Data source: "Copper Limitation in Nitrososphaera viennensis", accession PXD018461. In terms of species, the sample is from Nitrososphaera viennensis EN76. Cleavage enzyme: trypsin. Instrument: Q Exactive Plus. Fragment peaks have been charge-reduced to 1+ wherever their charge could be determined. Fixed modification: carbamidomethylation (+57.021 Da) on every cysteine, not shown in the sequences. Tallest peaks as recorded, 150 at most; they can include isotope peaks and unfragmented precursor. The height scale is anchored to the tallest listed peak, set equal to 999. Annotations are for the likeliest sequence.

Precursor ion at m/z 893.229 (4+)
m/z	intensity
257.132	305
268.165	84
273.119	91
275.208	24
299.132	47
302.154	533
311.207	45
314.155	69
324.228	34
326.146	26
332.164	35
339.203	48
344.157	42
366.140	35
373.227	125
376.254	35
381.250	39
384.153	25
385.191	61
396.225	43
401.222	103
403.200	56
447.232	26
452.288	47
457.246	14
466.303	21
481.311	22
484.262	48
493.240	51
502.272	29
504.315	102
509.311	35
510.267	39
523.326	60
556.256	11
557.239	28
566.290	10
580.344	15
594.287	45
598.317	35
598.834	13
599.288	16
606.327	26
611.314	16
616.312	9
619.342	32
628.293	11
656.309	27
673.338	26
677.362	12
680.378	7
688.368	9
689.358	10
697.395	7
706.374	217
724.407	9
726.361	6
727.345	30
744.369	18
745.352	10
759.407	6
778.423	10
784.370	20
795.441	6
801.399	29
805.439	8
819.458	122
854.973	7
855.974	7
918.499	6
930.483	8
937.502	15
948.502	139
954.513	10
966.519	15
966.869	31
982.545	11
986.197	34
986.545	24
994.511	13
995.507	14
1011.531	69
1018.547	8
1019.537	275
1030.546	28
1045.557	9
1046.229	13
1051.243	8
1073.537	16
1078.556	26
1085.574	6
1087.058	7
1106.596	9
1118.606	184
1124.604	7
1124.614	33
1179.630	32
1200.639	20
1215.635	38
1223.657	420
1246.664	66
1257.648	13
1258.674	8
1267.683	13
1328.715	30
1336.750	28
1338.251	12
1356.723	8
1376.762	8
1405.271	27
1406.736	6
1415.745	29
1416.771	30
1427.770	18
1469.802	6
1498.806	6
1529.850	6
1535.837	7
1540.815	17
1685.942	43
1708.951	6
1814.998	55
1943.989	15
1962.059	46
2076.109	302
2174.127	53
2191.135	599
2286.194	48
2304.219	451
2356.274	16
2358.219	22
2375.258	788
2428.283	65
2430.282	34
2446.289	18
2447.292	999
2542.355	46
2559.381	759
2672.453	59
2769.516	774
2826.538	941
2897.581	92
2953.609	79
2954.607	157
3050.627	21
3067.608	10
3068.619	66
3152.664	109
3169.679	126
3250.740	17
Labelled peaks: 275.21: y2, 376.25: y3, 504.32: y4, 619.34: y5, 706.37: y6, 819.46: y7, 948.50: y8, 1019.54: y9, 510.27: y9^2, 1118.61: y10, 1246.66: y11, 680.38: y12^2, 1416.77: y13, 1529.85: y14, 1685.94: y15, 1815.00: y16, 1962.06: y17, 2076.11: y18, 2191.14: y19, 2304.22: y20, 2375.26: y21, 2446.29: y22, 1223.66: y22^2, 2559.38: y23, 2672.45: y24, 2769.52: y25, 2826.54: y26, 2897.58: y27, 2954.61: y28, 3068.62: y29, 3169.68: y30, 302.15: b3, 401.22: b4, 502.27: b5, 616.31: b6, 673.34: b7, 744.37: b8, 801.40: b9, 1011.53: b11, 1124.61: b12, 688.37: y6-H2O, 930.48: y8-H2O, 2174.13: y19-NH3, 1087.06: y19-H2O^2, 2286.19: y20-H2O, 2358.22: y21-NH3, 1179.63: y21-NH3^2, 2428.28: y22-H2O, 2542.36: y23-NH3, 1405.27: y26-NH3^2, 3050.63: y29-H2O, 3152.66: y30-NH3, 3250.74: y31-H2O, 484.26: b5-H2O, 599.29: b6-NH3, 656.31: b7-NH3, 726.36: b8-H2O, 727.35: b8-NH3, 784.37: b9-NH3, 994.51: b11-NH3, 1106.60: b12-H2O, 1267.68: b25-NH3^2, 373.23: a4, 268.17: GPI internal, 273.12: TNG internal, 314.16: MVT-H2O internal, 324.23: PII internal, 332.16: MVT internal, 339.20: AGPI internal, 344.16: TNGA internal, 381.25: GPII internal, 403.20: AMVT internal, 466.30: PIIAA internal, 995.51: b11-NH3+i
Rank 1: VAMVTNGAGPIIAAIDNFERLGLQVAELSDQTKK 0.99
Mods: none
Chemical formula: C156H261N43O50S
Monoisotopic mass: 3568.8923 Da
Cleavages seen: 30 of 33
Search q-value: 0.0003
Species: Nitrososphaera viennensis
Precursor neutral mass: 3568.887 Da
Residues whose order the peaks leave open: V1-M3